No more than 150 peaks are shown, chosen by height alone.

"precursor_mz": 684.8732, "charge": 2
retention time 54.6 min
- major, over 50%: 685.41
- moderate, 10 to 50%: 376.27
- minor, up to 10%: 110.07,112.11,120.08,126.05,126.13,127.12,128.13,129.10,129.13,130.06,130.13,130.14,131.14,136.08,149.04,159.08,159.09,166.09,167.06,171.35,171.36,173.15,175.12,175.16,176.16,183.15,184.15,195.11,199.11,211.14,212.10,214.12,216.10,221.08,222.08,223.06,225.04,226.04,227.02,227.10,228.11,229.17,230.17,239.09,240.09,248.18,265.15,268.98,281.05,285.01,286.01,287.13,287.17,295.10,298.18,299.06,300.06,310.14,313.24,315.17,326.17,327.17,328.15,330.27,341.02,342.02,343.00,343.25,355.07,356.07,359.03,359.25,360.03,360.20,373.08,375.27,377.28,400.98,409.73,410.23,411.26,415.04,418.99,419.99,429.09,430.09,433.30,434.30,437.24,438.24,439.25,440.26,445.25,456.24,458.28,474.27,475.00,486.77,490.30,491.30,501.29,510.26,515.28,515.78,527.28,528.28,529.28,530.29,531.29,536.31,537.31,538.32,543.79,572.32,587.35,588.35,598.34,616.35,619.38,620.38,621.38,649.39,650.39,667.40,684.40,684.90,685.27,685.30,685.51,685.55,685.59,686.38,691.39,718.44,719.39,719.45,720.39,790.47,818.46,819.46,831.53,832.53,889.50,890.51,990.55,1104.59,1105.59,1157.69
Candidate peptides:
#1 (tmt)-IDNFVATGGVF - probable
Mods: a TMT 6/10/11-plex tag on the N-terminus; Molecular formula: C61[13C]4H98N13[15N]O18; Theoretical neutral mass: 1367.7288 Da; Precursor mass error: +2.2 ppm; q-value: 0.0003; Measured neutral mass: 1367.732 Da; Residues whose order the peaks leave open: none
Fragment ions: 120.08 F immonium, 126.13 reporter ion, 127.12 reporter ion, 128.13 reporter ion, 129.13 reporter ion, 130.13 reporter ion, 130.14 reporter ion, 131.14 reporter ion, 166.09 y1, 230.17 whole tag, 265.15 y2, 343.25 b1, 458.28 b2, 572.32 b3, 691.39 a4, 719.39 b4, 720.39 b4 isotope, 790.47 a5, 818.46 b5, 819.46 b5 isotope, 889.50 b6, 890.51 b6 isotope, 990.55 b7, 1104.59 b9, 1105.59 b9 isotope

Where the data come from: Sample organism: Oceanidesulfovibrio marinus. Conditions of this sample: run type: fraction series; strain: CS1; material: cells. Digestion of the proteins employed trypsin. The instrument was Q Exactive Plus, and the fragmentation method was HCD.